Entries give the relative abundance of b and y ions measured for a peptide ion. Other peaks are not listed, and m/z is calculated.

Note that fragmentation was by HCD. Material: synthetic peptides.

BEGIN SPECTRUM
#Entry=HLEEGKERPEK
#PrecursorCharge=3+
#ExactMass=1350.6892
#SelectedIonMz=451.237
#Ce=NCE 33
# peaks
147.113 : 663 "y1+"; 251.150 : 1000 "b2+"; 422.238 : 302 "y7++"; 486.759 : 356 "y8++"; 551.280 : 224 "y9++"; 607.822 : 406 "y10++"; 658.352 : 458 "y5+"; 786.447 : 286 "y6+"
END SPECTRUM

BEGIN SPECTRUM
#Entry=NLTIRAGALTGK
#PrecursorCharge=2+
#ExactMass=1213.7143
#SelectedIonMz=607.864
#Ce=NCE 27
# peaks
147.113 : 411 "y1+"; 204.134 : 929 "y2+"; 228.134 : 339 "b2+"; 305.182 : 622 "y3+"; 329.182 : 110 "b3+"; 418.266 : 125 "y4+"; 494.301 : 487 "y10++"; 550.843 : 310 "y11++"; 598.367 : 57 "b5+"; 617.362 : 186 "y7+"
726.426 : 58 "b7+"; 773.463 : 215 "y8+"; 797.463 : 341 "b8+"; 886.547 : 282 "y9+"; 910.547 : 977 "b9+"; 987.595 : 1000 "y10+"; 1011.595 : 877 "b10+"; 1068.616 : 488 "b11+"
END SPECTRUM

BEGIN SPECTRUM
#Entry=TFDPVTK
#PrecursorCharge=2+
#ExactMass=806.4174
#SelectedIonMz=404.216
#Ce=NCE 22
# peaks
147.113 : 57 "y1+"; 248.160 : 68 "y2+"; 249.123 : 342 "b2+"; 280.158 : 10 "y5++"; 347.229 : 15 "y3+"; 353.692 : 62 "y6++"; 364.150 : 107 "b3+"; 444.282 : 415 "y4+"; 559.309 : 1000 "y5+"; 661.319 : 15 "b6+"
706.377 : 217 "y6+"
END SPECTRUM